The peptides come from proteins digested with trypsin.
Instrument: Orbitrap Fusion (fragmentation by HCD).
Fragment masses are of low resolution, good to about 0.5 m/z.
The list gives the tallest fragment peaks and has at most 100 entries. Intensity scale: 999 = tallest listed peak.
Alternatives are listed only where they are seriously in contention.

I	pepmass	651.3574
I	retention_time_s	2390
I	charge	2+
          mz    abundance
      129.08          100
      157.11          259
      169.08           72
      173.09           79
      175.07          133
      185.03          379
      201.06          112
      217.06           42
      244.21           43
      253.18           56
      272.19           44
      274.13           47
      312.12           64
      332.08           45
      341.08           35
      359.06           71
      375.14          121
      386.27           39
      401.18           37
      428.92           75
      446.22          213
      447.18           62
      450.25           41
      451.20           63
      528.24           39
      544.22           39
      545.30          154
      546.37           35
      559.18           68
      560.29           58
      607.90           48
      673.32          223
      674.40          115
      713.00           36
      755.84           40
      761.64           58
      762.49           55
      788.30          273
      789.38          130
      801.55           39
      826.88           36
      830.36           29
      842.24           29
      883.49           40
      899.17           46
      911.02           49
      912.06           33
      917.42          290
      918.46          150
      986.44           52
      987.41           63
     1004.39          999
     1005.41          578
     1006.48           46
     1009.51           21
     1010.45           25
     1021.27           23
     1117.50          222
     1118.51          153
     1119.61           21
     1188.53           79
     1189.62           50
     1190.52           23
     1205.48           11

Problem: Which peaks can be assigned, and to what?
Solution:
  175.07 y1 +R
  274.13 y2 +V
  375.14 y3 +T
  446.22 y4 +A
  545.30 y5 +V
  673.32 y6 +Q
  788.30 y7 +D
  917.42 y8 +E
  1004.39 y9 +S
  1117.50 y10 +I
  559.18 y10 2+
  1188.53 y11 +A
  185.03 b2 +LA
  528.24 y5-NH3
  986.44 y9-H2O
  987.41 y9-NH3
  1010.45 b10-H2O
  157.11 a2 or y1-H2O
  447.18 y4 iso1
  546.37 y5 iso1
  674.40 y6 iso1
  789.38 y7 iso1
  918.46 y8 iso1
  1005.41 y9 iso1
  1118.51 y10 iso1
  1189.62 y11 iso1

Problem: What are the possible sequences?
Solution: LAISEDQVATVR, 0.99

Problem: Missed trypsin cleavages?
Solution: The peptide contains none.

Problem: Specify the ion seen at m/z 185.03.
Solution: The peak at m/z 185.03 comes from b2, that is, the first 2 residues (LA), charge 1+.

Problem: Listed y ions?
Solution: y1, y2, y3, y4, y5, y6, y7, y8, y9, y10 and y11.

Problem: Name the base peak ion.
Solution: At m/z 1004.39 the ion is y9, which denotes the last 9 residues (SEDQVATVR), charge 1+.